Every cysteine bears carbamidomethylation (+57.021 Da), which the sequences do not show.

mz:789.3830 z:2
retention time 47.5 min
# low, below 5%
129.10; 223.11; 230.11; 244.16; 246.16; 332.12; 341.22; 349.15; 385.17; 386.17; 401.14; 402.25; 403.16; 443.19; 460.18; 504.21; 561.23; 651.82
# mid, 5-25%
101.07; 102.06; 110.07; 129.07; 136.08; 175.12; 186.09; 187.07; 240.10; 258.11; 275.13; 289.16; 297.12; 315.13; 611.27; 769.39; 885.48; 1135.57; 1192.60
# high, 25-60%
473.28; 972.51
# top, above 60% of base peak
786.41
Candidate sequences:
- AGEQGYSVPTDAINR: secure, 99%
Mods: none
Chemical formula: C66H104N20O25
Theoretical neutral mass: 1576.7481 Da
Error: +2.1 ppm
Matched intensity: 86%
Cleavages seen: 11 of 14
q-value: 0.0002
Precursor neutral mass: 1576.751 Da
Order not shown by the fragments: A1-G2, P9-D11
Fragment ions: 101.07: a(2), 102.06: Imm-E, 129.07: b(2), 136.08: Imm-Y, 175.12: y(1), 186.09: int QG, 187.07: int GE, 230.11: a(3), 240.10: b(3)-H2O, 258.11: b(3), 289.16: y(2), 297.12: int GEQ-H2O, 315.13: int GEQ, 349.15: int QGY, 385.17: int PTDA, 386.17: b(4), 402.25: y(3), 443.19: b(5), 473.28: y(4), 651.82: y(12)-H2O^2, 769.39: y(7)-NH3, 786.41: y(7), 885.48: y(8), 972.51: y(9), 1135.57: y(10), 1192.60: y(11)

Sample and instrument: Proteins were digested with trypsin. Tandem mass spectra were obtained on Q Exactive HF by means of HCD fragmentation.